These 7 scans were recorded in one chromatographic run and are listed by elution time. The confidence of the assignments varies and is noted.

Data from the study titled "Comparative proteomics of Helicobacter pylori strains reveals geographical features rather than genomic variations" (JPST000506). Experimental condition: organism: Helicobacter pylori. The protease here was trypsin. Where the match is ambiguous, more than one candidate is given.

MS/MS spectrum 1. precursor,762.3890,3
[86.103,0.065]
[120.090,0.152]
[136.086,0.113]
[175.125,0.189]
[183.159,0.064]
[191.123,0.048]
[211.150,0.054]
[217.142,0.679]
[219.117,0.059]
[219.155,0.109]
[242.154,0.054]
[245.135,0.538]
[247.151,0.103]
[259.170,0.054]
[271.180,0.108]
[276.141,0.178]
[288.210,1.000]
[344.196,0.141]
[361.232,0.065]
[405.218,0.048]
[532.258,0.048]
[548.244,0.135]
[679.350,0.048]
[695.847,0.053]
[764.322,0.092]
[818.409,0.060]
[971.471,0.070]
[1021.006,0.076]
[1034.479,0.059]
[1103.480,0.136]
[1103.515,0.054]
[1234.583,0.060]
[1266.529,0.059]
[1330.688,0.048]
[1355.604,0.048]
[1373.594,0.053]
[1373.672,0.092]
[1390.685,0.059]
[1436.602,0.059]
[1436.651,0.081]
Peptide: PFVFAGLYPIETDRFEDLR (0.60)
Assigned peaks: 344.196 is b3; 271.180 is y2-NH3; 1373.672 is y11-NH3; 1021.006 is y17++; 971.471 is y16++; 818.409 is y6-NH3; 1034.479 is y8-NH3; 1390.685 is y11; 695.847 is y11++; 679.350 is y5

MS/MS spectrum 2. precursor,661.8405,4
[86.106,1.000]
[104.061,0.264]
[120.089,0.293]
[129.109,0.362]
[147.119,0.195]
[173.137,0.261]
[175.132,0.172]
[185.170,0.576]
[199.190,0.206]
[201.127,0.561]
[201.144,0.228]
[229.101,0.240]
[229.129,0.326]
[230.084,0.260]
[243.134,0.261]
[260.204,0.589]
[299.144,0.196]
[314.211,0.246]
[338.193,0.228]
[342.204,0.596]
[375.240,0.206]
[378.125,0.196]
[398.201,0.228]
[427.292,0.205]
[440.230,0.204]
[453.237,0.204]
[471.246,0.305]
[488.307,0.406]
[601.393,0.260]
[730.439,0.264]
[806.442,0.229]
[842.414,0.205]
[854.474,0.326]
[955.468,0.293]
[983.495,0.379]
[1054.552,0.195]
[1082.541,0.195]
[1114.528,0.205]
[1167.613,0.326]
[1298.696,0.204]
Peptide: unidentified

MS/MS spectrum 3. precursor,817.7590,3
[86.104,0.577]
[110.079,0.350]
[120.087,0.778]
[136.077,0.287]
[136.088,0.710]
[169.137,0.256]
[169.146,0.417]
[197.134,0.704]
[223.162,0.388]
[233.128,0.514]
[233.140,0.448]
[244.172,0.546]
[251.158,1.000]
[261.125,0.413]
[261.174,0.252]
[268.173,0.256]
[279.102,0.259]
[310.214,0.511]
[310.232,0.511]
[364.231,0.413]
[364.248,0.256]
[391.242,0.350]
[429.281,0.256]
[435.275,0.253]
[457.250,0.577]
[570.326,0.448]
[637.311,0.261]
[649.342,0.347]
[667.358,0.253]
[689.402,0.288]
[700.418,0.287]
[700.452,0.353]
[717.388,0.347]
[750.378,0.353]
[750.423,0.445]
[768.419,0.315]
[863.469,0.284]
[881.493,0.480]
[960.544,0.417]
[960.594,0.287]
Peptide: LHIATMTLYDNAFPYPVLFPK (0.40)
Assigned peaks: 310.214 is internal PVL; 881.493 is b8; 233.140 is b2-H2O; 570.326 is internal PYPVL; 960.544 is y8; 364.231 is b3; 700.452 is y6; 649.342 is b6-H2O; 768.419 is b7; 136.077 is imm(Y); 863.469 is b8-H2O; 637.311 is b11++; 435.275 is b4; 667.358 is b6

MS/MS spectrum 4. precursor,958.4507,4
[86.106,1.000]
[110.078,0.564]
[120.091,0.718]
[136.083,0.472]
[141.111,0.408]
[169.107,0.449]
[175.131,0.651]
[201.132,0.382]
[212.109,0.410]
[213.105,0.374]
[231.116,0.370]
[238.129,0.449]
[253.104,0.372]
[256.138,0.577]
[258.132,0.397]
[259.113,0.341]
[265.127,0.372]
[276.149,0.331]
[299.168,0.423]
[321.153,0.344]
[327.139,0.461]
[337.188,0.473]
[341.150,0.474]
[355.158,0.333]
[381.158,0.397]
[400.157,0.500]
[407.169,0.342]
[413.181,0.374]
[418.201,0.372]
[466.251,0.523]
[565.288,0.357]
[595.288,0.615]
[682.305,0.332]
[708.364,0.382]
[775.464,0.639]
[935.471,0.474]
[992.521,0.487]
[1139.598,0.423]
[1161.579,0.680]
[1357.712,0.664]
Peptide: KIGVHDNEVFQTLYYEAMMTGQNPENLIEQYR (0.60)
Assigned peaks: 1161.579 is y9; 595.288 is y4; 466.251 is y3; 992.521 is b9; 1139.598 is b10; 708.364 is y5; 321.153 is y2-NH3

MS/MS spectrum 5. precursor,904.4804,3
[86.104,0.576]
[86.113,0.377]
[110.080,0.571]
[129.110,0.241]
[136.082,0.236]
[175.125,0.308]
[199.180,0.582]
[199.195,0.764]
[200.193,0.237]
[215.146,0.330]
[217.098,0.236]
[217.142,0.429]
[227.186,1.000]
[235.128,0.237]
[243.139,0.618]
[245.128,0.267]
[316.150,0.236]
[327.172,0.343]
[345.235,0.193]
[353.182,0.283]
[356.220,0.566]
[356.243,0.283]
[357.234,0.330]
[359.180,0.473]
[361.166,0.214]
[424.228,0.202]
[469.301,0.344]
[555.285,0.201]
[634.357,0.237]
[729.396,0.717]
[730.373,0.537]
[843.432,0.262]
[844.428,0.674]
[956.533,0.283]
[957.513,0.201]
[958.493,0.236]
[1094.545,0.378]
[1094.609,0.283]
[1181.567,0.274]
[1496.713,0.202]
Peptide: LLELLKPFNFSDLSHLNPTQ[Deamidated]LDR (0.45); alternatively LLELLKPFNFSDLSHLN[Deamidated]PTQLDR (0.35)
The site of the modification is ambiguous.
Assigned peaks, taking the likeliest candidate: 844.428 is y7; 199.180 is a2; 356.220 is b3; 730.373 is y6; 1094.545 is y9; 469.301 is b4; 316.150 is internal SDL; 1496.713 is y13; 957.513 is y8

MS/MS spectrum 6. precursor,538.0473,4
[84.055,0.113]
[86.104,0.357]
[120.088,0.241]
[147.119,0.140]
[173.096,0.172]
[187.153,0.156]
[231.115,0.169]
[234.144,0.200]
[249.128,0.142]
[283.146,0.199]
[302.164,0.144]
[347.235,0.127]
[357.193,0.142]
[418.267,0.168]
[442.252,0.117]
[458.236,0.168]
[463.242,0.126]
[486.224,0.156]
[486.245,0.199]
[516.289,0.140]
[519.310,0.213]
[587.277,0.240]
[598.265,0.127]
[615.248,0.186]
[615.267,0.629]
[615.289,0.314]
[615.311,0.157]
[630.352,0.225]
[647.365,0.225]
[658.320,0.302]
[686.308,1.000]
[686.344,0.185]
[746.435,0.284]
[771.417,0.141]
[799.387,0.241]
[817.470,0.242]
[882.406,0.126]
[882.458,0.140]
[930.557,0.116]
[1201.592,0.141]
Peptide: unidentified

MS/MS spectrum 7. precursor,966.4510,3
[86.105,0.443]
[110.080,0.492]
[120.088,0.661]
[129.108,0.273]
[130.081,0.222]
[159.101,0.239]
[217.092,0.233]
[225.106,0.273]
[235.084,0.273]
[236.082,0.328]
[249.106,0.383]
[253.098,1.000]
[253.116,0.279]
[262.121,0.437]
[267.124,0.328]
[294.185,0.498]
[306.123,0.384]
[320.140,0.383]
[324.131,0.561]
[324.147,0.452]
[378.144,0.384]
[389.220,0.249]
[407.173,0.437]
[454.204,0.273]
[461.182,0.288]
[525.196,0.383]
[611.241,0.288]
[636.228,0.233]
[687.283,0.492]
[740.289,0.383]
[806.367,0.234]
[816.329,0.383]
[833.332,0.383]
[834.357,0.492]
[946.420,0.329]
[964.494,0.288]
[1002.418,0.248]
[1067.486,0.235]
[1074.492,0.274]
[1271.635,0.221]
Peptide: DHATFN[Deamidated]FLQWYVSEQHEEEVLFK (0.60)
Assigned peaks: 253.098 is b2; 324.131 is b3; 294.185 is y2; 687.283 is b6; 834.357 is b7; 407.173 is b4-H2O; 306.123 is b3-H2O; 235.084 is b2-H2O; 1067.486 is b17++